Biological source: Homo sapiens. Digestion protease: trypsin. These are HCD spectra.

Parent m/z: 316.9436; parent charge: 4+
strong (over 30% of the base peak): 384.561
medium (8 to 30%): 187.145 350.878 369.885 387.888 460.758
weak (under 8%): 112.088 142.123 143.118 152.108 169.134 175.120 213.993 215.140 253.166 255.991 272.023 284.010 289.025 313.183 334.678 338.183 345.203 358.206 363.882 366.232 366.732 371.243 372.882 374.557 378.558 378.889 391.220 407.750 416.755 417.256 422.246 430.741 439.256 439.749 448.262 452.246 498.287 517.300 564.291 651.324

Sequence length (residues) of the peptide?
Number of residues: 10.

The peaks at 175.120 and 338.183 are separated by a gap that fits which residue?
Gap of 163.063 observed, consistent with residue mass 163.063 for tyrosine (Y).

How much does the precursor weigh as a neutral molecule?
1263.745 Da; that is (m/z − 1.00728) times 4.

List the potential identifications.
{"LTIRLSSRYR": "near certain, 99%"}

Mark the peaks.
- y1, 175.120
- y2, 338.183
- y5++, 334.678
- y6++, 391.220
- y7+++, 313.183
- y8+++, 350.878
- y9+++, 384.561
- b2, 215.140
- y4-NH3, 564.291
- y5-NH3, 651.324
- y7-NH3++, 460.758
- y8-NH3++, 517.300
- a2, 187.145
- internal TIR, 371.243
- Imm-R-NH3, 112.088

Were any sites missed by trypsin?
The number of missed sites is 2: after R4 and R8.

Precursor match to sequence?
Calculated m/z 316.9426 implies an error of +3.3 ppm.

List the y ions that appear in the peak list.
y1, y2, y5, y6, y7, y8 and y9.

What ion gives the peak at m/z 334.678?
The m/z 334.678 peak is y5++, meaning the last 5 residues (SSRYR), charge 2+.